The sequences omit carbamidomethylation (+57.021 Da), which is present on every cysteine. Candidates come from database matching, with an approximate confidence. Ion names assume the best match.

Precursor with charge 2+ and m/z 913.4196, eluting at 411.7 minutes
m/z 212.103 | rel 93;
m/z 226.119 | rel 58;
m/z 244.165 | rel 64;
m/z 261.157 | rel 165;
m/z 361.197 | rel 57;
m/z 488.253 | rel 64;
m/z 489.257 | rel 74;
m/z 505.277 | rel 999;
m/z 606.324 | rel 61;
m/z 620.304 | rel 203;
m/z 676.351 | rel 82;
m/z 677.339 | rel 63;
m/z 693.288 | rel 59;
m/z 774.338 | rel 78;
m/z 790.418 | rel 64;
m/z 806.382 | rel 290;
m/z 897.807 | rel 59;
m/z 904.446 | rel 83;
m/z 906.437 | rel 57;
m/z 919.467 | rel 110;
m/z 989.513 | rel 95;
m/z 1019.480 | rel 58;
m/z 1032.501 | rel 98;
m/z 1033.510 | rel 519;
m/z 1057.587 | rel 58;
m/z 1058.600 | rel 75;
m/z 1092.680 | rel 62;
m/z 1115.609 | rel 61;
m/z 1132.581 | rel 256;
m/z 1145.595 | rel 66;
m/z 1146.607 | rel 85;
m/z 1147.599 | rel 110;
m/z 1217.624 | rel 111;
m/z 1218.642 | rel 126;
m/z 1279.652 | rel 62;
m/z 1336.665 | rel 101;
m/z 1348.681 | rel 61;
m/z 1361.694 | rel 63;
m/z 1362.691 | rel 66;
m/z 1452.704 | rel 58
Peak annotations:
  261.157 y2 +NK
  505.277 y4 +PF
  620.304 y5 +D
  806.382 y6 +W
  919.467 y7 +I
  1033.510 y8 +N
  1132.581 y9 +V
  1279.652 y10 +F
  1336.665 y11 +G
  693.288 b8
  1019.480 b11 +VNI
  488.253 y4-NH3
  212.103 b3-H2O
  774.338 b9-H2O
Putative IDs:
  ATGGSDGFVNIWDPFNK with an M+1 precursor	0.90
Modifications: none
Formula: C83H117N21O26
Matched intensity: 61%
Cleavages seen: 9 of 16
Protein: Mitotic checkpoint protein BUB3 (BUB3, O43684)
Residues: 250-266
Taxon: Homo sapiens

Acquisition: Sampled organism(s): Homo sapiens. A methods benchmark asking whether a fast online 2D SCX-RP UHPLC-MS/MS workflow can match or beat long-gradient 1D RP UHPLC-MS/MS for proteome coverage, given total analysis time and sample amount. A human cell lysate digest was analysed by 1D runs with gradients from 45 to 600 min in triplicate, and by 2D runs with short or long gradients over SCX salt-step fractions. Sample details: material: cell lysate tryptic digest; method: 1D RP UHPLC-MS/MS, 600 min gradient. For these spectra the fragmentation method was HCD.